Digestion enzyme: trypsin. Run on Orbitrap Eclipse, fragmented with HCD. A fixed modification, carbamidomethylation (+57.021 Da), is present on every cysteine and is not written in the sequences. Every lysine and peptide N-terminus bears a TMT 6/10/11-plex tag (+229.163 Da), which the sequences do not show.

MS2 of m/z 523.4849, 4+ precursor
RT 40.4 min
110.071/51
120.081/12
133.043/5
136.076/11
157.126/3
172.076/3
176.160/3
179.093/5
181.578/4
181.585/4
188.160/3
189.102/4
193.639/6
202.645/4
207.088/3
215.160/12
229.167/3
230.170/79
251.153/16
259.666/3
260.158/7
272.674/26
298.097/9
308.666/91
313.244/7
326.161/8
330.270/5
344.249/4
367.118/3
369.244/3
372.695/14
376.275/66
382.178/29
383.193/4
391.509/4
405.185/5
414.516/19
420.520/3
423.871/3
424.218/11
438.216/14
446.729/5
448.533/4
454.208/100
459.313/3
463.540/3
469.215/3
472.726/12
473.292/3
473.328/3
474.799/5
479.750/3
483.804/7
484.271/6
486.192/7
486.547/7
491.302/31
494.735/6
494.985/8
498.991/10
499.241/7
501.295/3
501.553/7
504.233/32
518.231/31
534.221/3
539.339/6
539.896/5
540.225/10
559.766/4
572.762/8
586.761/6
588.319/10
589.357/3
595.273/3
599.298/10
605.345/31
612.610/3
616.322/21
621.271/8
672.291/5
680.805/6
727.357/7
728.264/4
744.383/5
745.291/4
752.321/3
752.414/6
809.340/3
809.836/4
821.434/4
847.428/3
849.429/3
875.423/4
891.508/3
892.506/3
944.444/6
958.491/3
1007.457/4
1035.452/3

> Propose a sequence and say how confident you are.
RDDQMCHS(+79.97)FNDK
P(correct): 0.99

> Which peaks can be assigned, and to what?
imm(H) 110.071 | imm(F) 120.081 | imm(C(cam)) 133.043 | b1^2 193.639 | tag ion 230.170 | b2^2 251.153 | internal CH 298.097 | b3^2 308.666 | b4^2 372.695 | y1 376.275 | b7^3 391.509 | b5^2 438.216 | y2-H2O 473.292 | y6-H3PO4^2 479.750 | b2-NH3 484.271 | y2 491.302 | precursor-H3PO4^4 498.991 | precursor-H3PO4^4+i 499.241 | b2 501.295 | b6^2 518.231 | y7-H3PO4^2 559.766 | b7^2 586.761 | b3-NH3 599.298 | y3 605.345 | b3 616.322 | b8-H3PO4^2 621.271 | b4-NH3 727.357 | b4 744.383 | y4 752.414 | b11-H3PO4^2 809.340 | b11-H3PO4^2+i 809.836 | y5-H3PO4 821.434 | a5 847.428 | b5 875.423 | y6-H3PO4 958.491 | a6 1007.457 | b6 1035.452

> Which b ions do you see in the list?
b1, b2, b3, b4, b5, b6 and b7.

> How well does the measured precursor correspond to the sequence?
Computed m/z 523.4852, giving -0.6 ppm error.